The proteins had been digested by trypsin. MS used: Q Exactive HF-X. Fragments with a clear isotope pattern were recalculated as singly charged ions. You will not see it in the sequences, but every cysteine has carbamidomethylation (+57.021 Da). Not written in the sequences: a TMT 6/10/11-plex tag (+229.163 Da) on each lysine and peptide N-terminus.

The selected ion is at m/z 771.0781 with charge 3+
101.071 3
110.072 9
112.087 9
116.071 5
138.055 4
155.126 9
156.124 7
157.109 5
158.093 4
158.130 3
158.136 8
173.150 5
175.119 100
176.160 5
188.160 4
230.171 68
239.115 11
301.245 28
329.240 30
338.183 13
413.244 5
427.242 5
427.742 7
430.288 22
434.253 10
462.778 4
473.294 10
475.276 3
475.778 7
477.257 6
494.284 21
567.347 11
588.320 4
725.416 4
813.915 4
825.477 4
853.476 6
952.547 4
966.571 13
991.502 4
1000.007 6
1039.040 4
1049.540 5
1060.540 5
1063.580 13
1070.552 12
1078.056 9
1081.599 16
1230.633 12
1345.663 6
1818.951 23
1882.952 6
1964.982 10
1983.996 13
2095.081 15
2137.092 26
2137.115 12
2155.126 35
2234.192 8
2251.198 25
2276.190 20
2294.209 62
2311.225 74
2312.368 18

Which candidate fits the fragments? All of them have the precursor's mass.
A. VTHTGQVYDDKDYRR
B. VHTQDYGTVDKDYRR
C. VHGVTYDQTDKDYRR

VTHTGQVYDDKDYRR, candidate A. Tally of matched b and y ions: 14 for A, 9 for B and 8 for C.

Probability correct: 0.99
Fragment matches: 101.07 [imm. Q], 110.07 [imm. H], 112.09 [imm. R-NH3], 157.11 [y1-H2O], 158.09 [y1-NH3], 175.12 [y1], 230.17 [intact tag], 301.25 [a1], 329.24 [b1], 427.24 [b6²⁺], 430.29 [b2], 475.28 [y5-NH3²⁺], 477.26 [y3-NH3], 494.28 [y3], 567.35 [b3], 588.32 [internal-DDK], 725.42 [b5], 813.92 [y11-NH3²⁺], 825.48 [a6], 853.48 [b6], 952.55 [b7], 966.57 [y5], 1060.54 [b14-NH3²⁺], 1063.58 [y6-H2O], 1081.60 [y6], 1230.63 [b9], 1345.66 [b10], 1964.98 [y14-H2O], 2137.12 [b14], 2311.23 [p]